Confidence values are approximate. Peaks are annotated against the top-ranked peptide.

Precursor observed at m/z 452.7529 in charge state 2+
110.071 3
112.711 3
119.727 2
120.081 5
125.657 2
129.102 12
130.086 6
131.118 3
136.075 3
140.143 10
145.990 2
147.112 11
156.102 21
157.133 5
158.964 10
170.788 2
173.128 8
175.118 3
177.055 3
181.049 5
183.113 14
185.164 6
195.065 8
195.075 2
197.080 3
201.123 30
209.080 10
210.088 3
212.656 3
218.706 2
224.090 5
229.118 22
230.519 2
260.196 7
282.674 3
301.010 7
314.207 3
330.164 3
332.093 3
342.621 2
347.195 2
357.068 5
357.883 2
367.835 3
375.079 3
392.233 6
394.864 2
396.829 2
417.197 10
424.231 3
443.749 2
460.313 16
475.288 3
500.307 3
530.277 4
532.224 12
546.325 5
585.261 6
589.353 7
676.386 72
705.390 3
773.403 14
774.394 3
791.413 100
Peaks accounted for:
mz,ion
147.112,y1 +K
260.196,y2 +L
460.313,y3 +K[Lactyl]
589.353,y4 +E
676.386,y5 +S
791.413,y6 +D
229.118,b2 +ID
129.102,y1-18
130.086,y1-17
773.403,y6-18
774.394,y6-17
201.123,a2
443.749,p-18(2+)
314.207,int K[Lactyl]L
330.164,int EK[Lactyl]
417.197,int SEK[Lactyl]
532.224,int DSEK[Lactyl]
Putative IDs:
* IDSEK[Lactyl]LK 75%
* other 25%
Precursor neutral mass: 903.491 Da

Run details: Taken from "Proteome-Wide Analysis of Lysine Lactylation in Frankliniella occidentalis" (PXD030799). Source species: Frankliniella sp. BIOUG14947-G11. Digestion: trypsin. Tandem mass spectra were obtained on Q Exactive HF by means of HCD fragmentation.